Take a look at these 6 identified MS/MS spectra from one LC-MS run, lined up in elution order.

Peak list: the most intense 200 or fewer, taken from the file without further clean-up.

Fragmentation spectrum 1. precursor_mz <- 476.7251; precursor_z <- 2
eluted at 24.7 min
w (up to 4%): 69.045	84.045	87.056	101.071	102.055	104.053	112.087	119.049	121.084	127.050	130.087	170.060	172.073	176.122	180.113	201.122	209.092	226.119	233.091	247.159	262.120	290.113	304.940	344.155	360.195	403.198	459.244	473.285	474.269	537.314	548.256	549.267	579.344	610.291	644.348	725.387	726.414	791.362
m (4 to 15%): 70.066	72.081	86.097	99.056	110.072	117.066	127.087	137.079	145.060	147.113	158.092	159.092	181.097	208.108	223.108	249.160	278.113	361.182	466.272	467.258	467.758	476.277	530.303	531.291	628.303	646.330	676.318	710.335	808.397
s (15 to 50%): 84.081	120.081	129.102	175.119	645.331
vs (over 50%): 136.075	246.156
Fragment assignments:
ion	m/z
y1	175.12
y2	246.16
y3	361.18
y4	474.27
y5	531.29
y6	645.33
y7	808.40
b2	145.06
y1-NH3	158.09
y3-NH3	344.16
y6-NH3	628.30
y7-NH3	791.36
b2-H2O	127.05
b3-H2O	290.11
a2	117.07
internal NG	172.07
internal YN	278.11
immonium L/I	86.10
immonium N	87.06
immonium R-NH3	112.09
immonium Y	136.08
immonium Y isotope	137.08
y1 isotope	176.12
y2 isotope	247.16
y6 isotope	646.33
Candidate peptides:
  GSYNGLN[+0.9840]AR: very strong

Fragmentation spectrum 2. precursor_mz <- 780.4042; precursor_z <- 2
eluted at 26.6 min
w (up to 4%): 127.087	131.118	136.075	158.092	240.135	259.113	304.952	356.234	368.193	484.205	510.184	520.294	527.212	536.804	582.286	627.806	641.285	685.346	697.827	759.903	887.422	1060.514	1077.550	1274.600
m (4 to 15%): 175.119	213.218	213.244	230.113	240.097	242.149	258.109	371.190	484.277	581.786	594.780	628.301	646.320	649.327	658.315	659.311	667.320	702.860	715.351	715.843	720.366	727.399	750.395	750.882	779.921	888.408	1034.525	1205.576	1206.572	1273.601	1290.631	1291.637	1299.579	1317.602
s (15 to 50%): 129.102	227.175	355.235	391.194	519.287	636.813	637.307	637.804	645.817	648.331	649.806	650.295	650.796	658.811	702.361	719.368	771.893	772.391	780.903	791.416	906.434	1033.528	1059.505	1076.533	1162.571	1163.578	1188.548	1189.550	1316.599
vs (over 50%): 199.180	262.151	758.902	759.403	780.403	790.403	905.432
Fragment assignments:
ion	m/z
y1	175.12
y2	262.15
y3	391.19
y4	519.29
y5	648.33
y6	719.37
y7	790.40
y8	905.43
y9	1076.53
y10	1205.58
y11++	667.32
b2	227.18
b3	355.24
b4	484.28
y1-NH3	158.09
y8-H2O	887.42
y8-NH3	888.41
y9-NH3	1059.51
y10-NH3	1188.55
y10-NH3++	594.78
y11-NH3	1316.60
y11-H2O++	658.32
y11-NH3++	658.81
y12-NH3++	715.35
a2	199.18
p-NH3++	771.89
p++	780.40
internal QE-CO	230.11
internal QE-H2O	240.10
internal LQ	242.15
internal QE	258.11
internal LQE	371.19
internal QE isotope	259.11
b3 isotope	356.23
y4 isotope	520.29
y11-NH3++ isotope	659.31
y6 isotope	720.37
p-NH3++ isotope	772.39
p++ isotope	780.90
y8 isotope	906.43
y9-NH3 isotope	1060.51
y10-NH3 isotope	1189.55
y10 isotope	1206.57
y11-NH3 isotope	1317.60
Candidate peptides:
  LLQEK[+43.0058]DAAEKESR: strong

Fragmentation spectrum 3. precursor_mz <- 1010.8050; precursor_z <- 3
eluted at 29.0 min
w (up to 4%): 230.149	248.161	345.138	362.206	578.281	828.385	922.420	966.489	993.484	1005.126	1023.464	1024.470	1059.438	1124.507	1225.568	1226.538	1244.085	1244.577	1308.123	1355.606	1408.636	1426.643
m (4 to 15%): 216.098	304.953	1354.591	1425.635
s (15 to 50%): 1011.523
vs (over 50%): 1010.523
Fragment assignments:
ion	m/z
y2	248.16
y3	362.21
y5	578.28
y8	922.42
y9	1023.46
y10	1124.51
y11	1225.57
y12	1354.59
y13	1425.64
b2	216.10
b3	345.14
y2-H2O	230.15
y13-NH3	1408.64
y9 isotope	1024.47
y13 isotope	1426.64
Candidate peptides:
  NTEAKEETIETETKAETTTNTESENTK at M+1: strong

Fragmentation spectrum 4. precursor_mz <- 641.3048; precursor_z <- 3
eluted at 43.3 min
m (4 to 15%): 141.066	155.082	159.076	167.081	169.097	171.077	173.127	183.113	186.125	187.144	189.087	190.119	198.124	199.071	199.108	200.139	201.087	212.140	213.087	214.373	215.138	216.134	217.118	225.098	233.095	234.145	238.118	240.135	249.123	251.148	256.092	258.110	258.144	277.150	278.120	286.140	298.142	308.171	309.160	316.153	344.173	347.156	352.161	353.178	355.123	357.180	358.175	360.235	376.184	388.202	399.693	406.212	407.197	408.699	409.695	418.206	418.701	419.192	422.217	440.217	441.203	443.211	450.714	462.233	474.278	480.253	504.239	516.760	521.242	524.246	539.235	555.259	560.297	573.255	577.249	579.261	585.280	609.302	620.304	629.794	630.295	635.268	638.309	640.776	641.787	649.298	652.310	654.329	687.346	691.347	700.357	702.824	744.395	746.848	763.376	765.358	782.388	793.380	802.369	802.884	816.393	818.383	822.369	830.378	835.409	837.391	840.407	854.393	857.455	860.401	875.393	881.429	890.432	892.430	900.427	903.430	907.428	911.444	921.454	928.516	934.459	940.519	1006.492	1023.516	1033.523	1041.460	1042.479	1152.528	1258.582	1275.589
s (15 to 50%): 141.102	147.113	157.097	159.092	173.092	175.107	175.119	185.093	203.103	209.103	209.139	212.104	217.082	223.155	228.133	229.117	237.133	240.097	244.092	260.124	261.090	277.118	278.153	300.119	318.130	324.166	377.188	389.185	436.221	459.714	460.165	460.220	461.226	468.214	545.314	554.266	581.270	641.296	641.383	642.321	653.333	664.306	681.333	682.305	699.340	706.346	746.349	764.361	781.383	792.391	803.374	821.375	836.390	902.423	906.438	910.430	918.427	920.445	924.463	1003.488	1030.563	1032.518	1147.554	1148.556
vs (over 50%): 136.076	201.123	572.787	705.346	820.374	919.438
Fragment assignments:
ion	m/z
y1	147.11
y3	406.21
y4	521.24
y6	691.35
y7	792.39
y8	906.44
y9	1003.49
y16++	892.43
b2	237.13
b3	324.17
b4	461.23
b5	560.30
b6++	309.16
b8	918.43
b8++	459.71
y2-NH3	258.14
y3-H2O	388.20
y3-NH3	389.19
b4-H2O	443.21
b8-H2O	900.43
b8-H2O++	450.71
a2	209.14
a8	890.43
immonium W	159.09
b8++ isotope	460.22
b4 isotope	462.23
b8 isotope	919.44
b8 2nd isotope	920.45
b8 3rd isotope	921.45
Candidate peptides:
  HVSHVGWDPNTGLDMQK at M+1: strong

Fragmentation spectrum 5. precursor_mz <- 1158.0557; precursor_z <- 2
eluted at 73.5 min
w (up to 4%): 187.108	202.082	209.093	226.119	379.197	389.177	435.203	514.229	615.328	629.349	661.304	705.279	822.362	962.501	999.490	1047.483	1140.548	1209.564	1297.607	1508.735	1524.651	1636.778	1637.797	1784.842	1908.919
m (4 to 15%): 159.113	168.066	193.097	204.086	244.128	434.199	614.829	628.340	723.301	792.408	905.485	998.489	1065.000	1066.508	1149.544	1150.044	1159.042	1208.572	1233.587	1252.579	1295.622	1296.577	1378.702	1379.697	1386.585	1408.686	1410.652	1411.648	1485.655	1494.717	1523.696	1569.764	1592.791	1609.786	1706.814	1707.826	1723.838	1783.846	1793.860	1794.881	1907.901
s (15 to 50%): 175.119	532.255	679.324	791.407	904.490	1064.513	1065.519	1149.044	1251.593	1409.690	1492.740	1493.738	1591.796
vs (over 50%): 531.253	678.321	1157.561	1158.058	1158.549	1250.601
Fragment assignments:
ion	m/z
y1	175.12
y4	434.20
y5	531.25
y6	678.32
y7	791.41
y8	904.49
y11	1378.70
y12	1492.74
y13	1591.80
y15	1793.86
y16	1907.90
b2	187.11
b3	244.13
b7	723.30
b8	822.36
b10	1064.51
b13	1523.70
b14	1636.78
b15	1783.85
y5-NH3	514.23
b3-H2O	226.12
b7-H2O	705.28
b10-NH3	1047.48
a2	159.11
p-NH3++	1149.04
internal NS	202.08
y5 isotope	532.26
y6 isotope	679.32
y7 isotope	792.41
b10 isotope	1065.52
p-NH3++ isotope	1149.54
p-NH3++ 2nd isotope	1150.04
y11 isotope	1379.70
y12 isotope	1493.74
y13 isotope	1592.79
b15 isotope	1784.84
y16 isotope	1908.92
Candidate peptides:
  SVGYNSDVNKWC[+57.0215]LIFPGSDR at M+1: very strong

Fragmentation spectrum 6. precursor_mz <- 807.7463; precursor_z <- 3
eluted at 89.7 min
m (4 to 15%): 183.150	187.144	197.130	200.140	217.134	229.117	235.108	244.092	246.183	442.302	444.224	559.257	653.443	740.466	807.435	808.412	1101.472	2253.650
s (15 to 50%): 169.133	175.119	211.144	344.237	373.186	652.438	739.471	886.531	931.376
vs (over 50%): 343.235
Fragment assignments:
ion	m/z
y2	246.18
y3	343.24
y4	442.30
y6	652.44
y7	739.47
y8	886.53
b10	1101.47
internal VP-CO	169.13
internal LP-CO	183.15
internal VP	197.13
internal LP	211.14
internal FS	235.11
internal QD	244.09
internal PFQ	373.19
internal PFQA	444.22
y3 isotope	344.24
y6 isotope	653.44
Candidate peptides:
  GLPFQADEQDVADFFSPLVPVK at M+2: strong

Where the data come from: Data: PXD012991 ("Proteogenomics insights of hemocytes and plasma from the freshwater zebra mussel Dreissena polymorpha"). The sample was prepared from Dreissena polymorpha. Protease: trypsin. Tandem mass spectra were obtained on Q Exactive.